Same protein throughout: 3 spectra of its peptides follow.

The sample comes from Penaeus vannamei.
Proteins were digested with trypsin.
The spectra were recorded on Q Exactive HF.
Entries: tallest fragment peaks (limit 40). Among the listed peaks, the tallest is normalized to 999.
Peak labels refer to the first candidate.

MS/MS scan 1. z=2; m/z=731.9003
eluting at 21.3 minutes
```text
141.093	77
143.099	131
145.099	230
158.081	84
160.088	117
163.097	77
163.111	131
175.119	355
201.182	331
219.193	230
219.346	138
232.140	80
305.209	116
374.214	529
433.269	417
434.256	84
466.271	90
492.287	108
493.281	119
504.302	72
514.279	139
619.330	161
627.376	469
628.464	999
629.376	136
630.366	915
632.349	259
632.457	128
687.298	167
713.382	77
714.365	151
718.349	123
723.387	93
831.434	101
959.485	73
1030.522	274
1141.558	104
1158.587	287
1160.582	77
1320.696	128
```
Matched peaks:
y1 175.12
y3 374.21
y7 718.35
y8 831.43
y9 959.49
y10 1030.52
b1 433.27
b2 504.30
precursor-NH3²⁺ 723.39
whole tag 305.21
Candidate: [iTRAQ8plex]-QAQLASADAQR
Estimated probability: 99%
Not ruled out: none

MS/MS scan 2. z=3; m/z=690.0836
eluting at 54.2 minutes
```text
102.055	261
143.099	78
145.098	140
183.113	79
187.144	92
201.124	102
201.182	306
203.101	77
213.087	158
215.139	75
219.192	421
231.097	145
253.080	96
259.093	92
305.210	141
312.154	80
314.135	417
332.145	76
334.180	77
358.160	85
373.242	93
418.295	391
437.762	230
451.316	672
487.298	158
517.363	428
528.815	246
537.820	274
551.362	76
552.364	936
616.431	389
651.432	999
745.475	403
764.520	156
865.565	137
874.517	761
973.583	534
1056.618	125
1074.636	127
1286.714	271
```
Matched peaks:
y1 451.32
y2 552.36
y3 651.43
y4 764.52
y5 865.57
b1 418.30
b2 517.36
b3 616.43
b4 745.48
b5 874.52
b6 973.58
b7 1074.64
b7-H2O 1056.62
b9-H2O 1286.71
internal VT-H2O 183.11
internal TI-CO 187.14
internal VT 201.12
internal TE-CO 203.10
internal TE-H2O 213.09
internal TI 215.14
internal TE 231.10
internal EE 259.09
internal TET-H2O 314.14
internal TET 332.15
internal VEE 358.16
imm. E 102.06
whole tag 305.21
Candidate: [iTRAQ8plex]-IVVEEVTETIVTK[iTRAQ8plex]
Estimated probability: 99%
Not ruled out: none

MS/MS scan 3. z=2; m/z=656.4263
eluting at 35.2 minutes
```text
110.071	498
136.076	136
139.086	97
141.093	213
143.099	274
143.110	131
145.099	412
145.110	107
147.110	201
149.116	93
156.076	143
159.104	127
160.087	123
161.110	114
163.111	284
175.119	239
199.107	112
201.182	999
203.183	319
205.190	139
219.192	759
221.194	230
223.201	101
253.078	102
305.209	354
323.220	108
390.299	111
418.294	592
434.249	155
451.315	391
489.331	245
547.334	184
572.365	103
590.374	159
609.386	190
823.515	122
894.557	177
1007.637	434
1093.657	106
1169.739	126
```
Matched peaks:
y1 451.32
y3 609.39
y5 823.52
y6 894.56
b1 418.29
b2 489.33
b3 590.37
b3-H2O 572.37
a1 390.30
whole tag 305.21
Candidate: [iTRAQ8plex]-LATLGTK[iTRAQ8plex]
Estimated probability: 98%
Not ruled out: none

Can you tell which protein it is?
Putative ribosome-binding protein 1-like isoform X11 (C7M84_012482, A0A423UA04).

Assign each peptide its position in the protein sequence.
LATLGTK (20-26), IVVEEVTETIVTK (108-120), QAQLASADAQR (525-535).

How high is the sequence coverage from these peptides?
Coverage by residue: 31 of 727 (4%).